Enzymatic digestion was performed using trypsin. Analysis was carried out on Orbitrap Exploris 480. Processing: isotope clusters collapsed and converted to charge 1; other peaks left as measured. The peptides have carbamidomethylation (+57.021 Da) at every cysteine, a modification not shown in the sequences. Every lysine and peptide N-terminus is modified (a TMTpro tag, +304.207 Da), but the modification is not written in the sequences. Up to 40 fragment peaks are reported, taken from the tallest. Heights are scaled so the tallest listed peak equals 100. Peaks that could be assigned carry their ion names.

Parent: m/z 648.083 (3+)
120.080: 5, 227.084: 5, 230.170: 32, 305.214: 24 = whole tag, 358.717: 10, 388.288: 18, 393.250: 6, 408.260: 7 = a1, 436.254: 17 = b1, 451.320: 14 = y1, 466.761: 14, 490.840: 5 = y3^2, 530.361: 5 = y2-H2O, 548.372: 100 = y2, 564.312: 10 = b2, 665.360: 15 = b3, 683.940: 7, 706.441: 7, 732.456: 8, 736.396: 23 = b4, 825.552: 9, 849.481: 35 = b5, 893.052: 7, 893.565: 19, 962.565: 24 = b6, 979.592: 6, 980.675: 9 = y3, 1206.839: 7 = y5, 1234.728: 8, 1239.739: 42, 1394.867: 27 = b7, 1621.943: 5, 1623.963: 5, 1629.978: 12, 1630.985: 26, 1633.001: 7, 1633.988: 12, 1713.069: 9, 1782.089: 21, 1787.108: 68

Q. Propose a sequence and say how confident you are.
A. MQTALLKPK - confident, 99%

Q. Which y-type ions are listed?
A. y1, y2, y3 and y5.